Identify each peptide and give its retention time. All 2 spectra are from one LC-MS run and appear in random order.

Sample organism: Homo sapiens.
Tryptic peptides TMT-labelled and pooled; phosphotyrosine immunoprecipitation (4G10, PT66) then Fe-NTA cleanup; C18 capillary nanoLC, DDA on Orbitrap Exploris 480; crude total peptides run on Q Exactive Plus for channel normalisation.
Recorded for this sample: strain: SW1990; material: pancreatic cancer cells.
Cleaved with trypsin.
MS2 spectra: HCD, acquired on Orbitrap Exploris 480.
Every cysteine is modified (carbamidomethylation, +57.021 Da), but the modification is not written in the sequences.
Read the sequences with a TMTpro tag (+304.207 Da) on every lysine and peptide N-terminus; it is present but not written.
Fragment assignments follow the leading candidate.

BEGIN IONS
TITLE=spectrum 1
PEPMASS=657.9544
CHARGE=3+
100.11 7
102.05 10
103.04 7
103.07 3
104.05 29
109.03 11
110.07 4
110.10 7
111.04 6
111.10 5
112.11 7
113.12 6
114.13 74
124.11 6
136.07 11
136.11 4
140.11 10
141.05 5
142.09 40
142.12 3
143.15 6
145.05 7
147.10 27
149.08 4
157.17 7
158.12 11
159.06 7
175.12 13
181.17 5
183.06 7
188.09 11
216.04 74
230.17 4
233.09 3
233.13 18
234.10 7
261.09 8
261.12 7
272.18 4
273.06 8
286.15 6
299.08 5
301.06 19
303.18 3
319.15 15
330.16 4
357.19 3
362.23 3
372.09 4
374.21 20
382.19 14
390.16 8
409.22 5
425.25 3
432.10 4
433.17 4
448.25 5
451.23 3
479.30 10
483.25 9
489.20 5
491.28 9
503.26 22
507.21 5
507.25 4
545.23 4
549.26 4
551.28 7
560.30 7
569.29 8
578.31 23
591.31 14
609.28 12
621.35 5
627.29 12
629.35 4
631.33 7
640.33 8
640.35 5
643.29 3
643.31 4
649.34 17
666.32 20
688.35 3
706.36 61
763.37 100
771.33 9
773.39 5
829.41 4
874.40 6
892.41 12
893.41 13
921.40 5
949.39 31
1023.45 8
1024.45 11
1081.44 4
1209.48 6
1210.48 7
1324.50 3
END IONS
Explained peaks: 175.12 is y1 +R, 303.18 is y2 +Q, 374.21 is y3 +A, 503.26 is y4 +E, 666.32 is y5 +Y, 763.37 is y6 +P, 382.19 is y6++, 892.41 is y7 +E, 1023.45 is y8 +M, 362.23 is b1 +G, 491.28 is b2 +E, 578.31 is b3 +S, 649.34 is b4 +A, 706.36 is b5 +G, 949.39 is b6 +Y(ph), 1209.48 is b8 +ME, 286.15 is y2-NH3, 357.19 is y3-NH3, 874.40 is y7-H2O, 560.30 is b3-H2O, 631.33 is b4-H2O, 688.35 is b5-H2O, 621.35 is a4, 921.40 is a6, 372.09 is int(AGY(ph)), 390.16 is int(EPY), 432.10 is int(GY(ph)M), 102.05 is immonium E, 104.05 is immonium M, 136.07 is immonium Y, 216.04 is immonium Y(ph), 893.41 is y7 isotope, 1210.48 is b8 isotope
Putative peptide: GESAGY(ph)MEPYEAQR
Probability: 99%
RT (min): 52.2

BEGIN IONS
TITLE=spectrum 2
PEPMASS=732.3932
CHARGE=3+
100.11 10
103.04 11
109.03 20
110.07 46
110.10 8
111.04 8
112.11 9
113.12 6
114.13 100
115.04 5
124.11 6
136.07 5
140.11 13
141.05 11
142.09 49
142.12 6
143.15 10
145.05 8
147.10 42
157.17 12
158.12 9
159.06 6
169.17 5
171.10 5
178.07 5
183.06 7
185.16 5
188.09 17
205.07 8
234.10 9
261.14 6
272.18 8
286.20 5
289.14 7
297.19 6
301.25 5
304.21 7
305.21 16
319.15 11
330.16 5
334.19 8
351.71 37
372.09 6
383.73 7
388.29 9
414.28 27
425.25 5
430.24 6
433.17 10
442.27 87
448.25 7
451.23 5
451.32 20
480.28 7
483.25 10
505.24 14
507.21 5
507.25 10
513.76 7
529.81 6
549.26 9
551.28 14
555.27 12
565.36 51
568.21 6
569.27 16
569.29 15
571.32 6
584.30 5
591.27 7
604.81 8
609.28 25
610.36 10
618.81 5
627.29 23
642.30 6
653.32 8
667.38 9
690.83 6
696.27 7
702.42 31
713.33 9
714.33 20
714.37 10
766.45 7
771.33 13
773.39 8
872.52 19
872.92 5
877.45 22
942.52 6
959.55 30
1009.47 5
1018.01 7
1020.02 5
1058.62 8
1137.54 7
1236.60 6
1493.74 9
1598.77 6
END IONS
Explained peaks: 451.32 is y1 +K, 565.36 is y2 +N, 702.42 is y3 +H, 351.71 is y3++, 872.52 is y5 +GL, 959.55 is y6 +S, 480.28 is y6++, 1058.62 is y7 +V, 529.81 is y7++, 877.45 is y13++, 442.27 is b1 +H, 610.36 is b3 +PA, 667.38 is b4 +G, 334.19 is b4++, 766.45 is b5 +V, 383.73 is b5++, 1009.47 is b6 +Y(ph), 505.24 is b6++, 1137.54 is b7 +Q, 569.27 is b7++, 1236.60 is b8 +V, 618.81 is b8++, 690.83 is b10++ +SG, 1493.74 is b11 +L, 872.92 is b13++ +HN, 942.52 is y6-NH3, 653.32 is b9-H2O++, 414.28 is a1, 372.09 is int(Y(ph)Q), 568.21 is int(PAGVY(ph)), 696.27 is int(PAGVY(ph)Q), 110.07 is immonium H, 136.07 is immonium Y, 305.21 is whole tag
Putative peptide: HPAGVY(ph)QVSGLHNK
Probability: 99%
RT (min): 52.9